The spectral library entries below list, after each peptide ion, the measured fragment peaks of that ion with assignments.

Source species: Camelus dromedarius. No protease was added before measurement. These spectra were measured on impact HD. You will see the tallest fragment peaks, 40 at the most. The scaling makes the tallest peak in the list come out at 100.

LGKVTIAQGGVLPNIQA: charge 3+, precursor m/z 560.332
296.194 11.3
314.166 4.8 = y3-NH3
325.187 22.8 = int LPN
327.204 6.0 = int GGVL
331.200 4.7 = y3
342.218 4.2
398.258 5.0
436.217 3.3
438.264 11.6
453.243 18.0 = int PNIQ
455.260 8.3
469.309 2.5
498.313 2.6
499.323 11.3 = b5
513.316 2.4
521.282 2.9
524.273 6.5
526.300 5.8
538.297 4.1
542.294 30.7 = y5
552.353 5.9
556.140 3.9
557.158 100.0
562.340 2.6
563.079 3.0
566.332 3.9
570.363 5.7
584.385 2.8
594.379 5.1
612.408 16.3 = b6
638.354 3.1 = y6-NH3
652.381 2.7
655.379 15.6 = y6
683.444 9.2 = b7
698.417 2.5
806.434 2.3
811.501 3.0 = b8
925.538 4.6 = b10
1024.609 5.8 = b11
1137.697 3.5 = b12
Reliability: very high, 99%

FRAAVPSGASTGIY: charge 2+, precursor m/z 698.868
287.155 3.2 = b2-NH3
293.114 3.2
331.197 5.6
352.190 7.0 = y3
359.194 7.3 = int STGI
375.182 3.8
382.175 3.3
400.181 8.2 = int PSGAS
423.237 4.0
430.227 7.4
446.255 8.7 = b4
453.237 9.2 = y4
465.212 5.3
487.257 3.9
501.232 4.0 = int PSGAST
517.327 13.5 = a5
532.247 5.7
540.247 9.1
545.320 100.0 = b5
558.252 9.1
587.284 6.9
589.324 18.2
599.196 3.8
605.330 2.9
627.340 10.8
643.345 6.3
671.337 10.3
785.420 4.8
786.431 6.4 = b8
797.354 3.6
798.354 7.4
829.469 3.3 = a9
852.410 22.5 = y9
857.465 14.3 = b9
869.478 6.0
918.475 6.2
944.502 10.5 = b10
1045.544 5.8 = b11
1081.531 4.2
1102.564 27.3 = b12
Reliability: very high, 99%

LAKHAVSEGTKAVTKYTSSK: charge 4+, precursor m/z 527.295
296.700 26.6
310.700 21.2 = b6^2+
321.180 12.5 = y3
354.216 13.0 = b7^2+
399.233 16.7
422.228 35.5 = y4
432.272 17.2 = b4-H2O
436.264 9.0
450.283 20.6 = b4
457.252 9.9 = y8^2+
467.240 11.2
472.172 10.1
474.186 8.7
475.287 12.6
492.772 11.4 = y9^2+
502.313 10.7
507.308 13.3
518.301 8.4
521.320 44.1 = b5
525.270 10.2
557.320 10.2
566.297 17.0
576.335 27.8
585.290 38.9 = y5
586.363 10.2
599.329 17.5
606.317 10.1
620.392 20.6 = b6
662.337 9.0
675.408 17.7
724.378 8.0
743.885 23.2 = y14^2+
814.439 14.9 = y7
1009.566 26.5
1047.452 13.4
1053.588 23.2 = prec^2+
1057.382 9.8
1059.480 13.3
1059.588 26.3
1584.951 100.0
Reliability: very high, 99%